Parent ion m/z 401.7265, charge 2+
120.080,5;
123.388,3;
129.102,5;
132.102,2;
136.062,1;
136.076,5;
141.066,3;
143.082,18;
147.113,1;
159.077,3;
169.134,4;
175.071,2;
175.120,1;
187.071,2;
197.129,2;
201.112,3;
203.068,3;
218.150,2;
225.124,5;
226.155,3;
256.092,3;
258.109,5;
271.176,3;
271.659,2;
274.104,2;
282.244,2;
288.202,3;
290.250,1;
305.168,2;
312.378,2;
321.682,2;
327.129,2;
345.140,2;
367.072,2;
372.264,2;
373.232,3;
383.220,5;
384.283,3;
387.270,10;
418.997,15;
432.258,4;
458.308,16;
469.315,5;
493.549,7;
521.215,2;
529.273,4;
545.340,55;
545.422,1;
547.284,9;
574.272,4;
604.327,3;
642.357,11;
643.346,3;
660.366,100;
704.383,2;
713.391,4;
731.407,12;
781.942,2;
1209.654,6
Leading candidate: AADSAVRL
Probability: 99%
Formula: C33H59N11O12
Error: +5.0 ppm
Share of listed intensity explained: 66%
Backbone bonds with an ion: 7 of 7
Protein match: Elongator complex protein 2 (ELP2, Q6IA86)
Position in protein: 134-141
Taxon: Homo sapiens
Precursor neutral mass: 801.438 Da
Residues the ladder does not order: none
Peak assignments:
ion	m/z
y1	132.102
int(SA-H2O)	141.066
b2	143.082
int(SA)	159.077
int(DS-CO)	175.071
int(AD)	187.071
int(DS)	203.068
int(ADS-H2O)	256.092
b3	258.109
y2-NH3	271.176
int(ADS)	274.104
y2	288.202
y6-H2O^2	321.682
b4-H2O	327.129
b4	345.140
y3	387.270
y4	458.308
y5	545.340
y6-H2O	642.357
y6	660.366
y7-H2O	713.391
y7	731.407

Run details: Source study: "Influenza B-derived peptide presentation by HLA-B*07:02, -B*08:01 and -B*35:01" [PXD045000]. The sample material stems from Homo sapiens. Recorded for this sample: strain: C1R.B*35:01; material: B-lymphoblastoid cells; genotype: transfected with HLA-B*35:01; treatment: uninfected; extract: HLA class I peptides immunopurified with W6/32 antibody; fraction: pool 2. Enzyme: none (no digestion step). The experiment used Q Exactive as its mass spectrometer.